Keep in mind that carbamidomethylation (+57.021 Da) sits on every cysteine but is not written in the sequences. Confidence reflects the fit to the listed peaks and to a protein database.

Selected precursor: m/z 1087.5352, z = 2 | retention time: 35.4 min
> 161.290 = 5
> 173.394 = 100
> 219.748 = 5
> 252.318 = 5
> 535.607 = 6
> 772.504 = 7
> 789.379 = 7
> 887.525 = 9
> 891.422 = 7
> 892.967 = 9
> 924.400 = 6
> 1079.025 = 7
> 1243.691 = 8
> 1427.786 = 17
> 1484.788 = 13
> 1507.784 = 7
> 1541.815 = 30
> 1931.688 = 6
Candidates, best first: {"EEMSGVGGPSGDLAN[+0.9840]AVLATVAK": "probable"}
Modified residues: deamidation on N15
Formula: C91H152N24O35S
Theoretical neutral mass: 2173.0573 Da
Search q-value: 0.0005
Taxon: Ferrimicrobium acidiphilum
Order not shown by the fragments: E1-M3, S4-V6, P9-S10, G11-A14, A16-K23
Interpreted peaks: y8 at 772.504, y9 at 887.525, y20²⁺ at 892.967, p-NH3²⁺ at 1079.025, y13 at 1243.691, y15 at 1427.786, y16 at 1484.788, y17 at 1541.815

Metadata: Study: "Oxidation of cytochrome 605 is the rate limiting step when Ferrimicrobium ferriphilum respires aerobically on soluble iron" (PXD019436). This one is from Ferrimicrobium acidiphilum DSM 19497. Conditions of this sample: run type: fraction series; strain: DSM 19497; material: cells; fraction: basic reverse phase fraction 07. Digest: trypsin. The mass spectrometer used was Orbitrap Fusion, with HCD as the fragmentation method.